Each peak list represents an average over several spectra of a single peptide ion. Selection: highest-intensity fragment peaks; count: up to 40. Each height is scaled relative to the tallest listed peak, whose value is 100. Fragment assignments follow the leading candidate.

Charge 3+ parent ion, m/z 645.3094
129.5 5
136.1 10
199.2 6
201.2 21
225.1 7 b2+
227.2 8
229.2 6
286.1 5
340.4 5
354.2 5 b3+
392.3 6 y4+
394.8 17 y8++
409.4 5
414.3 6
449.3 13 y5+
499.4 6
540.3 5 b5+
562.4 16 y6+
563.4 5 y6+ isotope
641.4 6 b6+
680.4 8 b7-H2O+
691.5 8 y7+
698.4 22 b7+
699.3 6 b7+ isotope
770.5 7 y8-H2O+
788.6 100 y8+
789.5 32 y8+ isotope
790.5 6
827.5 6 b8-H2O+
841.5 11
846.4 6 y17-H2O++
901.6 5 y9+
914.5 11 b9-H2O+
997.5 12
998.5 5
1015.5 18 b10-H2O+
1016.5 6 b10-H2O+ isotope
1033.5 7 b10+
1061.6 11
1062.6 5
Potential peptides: {"SHEEGTGFSTLPELGTGSK": 0.99}
Modified residues: none
Chemical formula: C82H128N22O32
Calculated monoisotopic mass: 1932.9065 Da
Explained intensity: 71%
Backbone bonds with an ion: 11 of 18
Residues whose order the peaks leave open: S1-H2, E4-G5, F8-T10, T16-K19

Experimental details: Species sampled: Zea mays. Fragmented by HCD. Fragment tolerance: 0.5 m/z.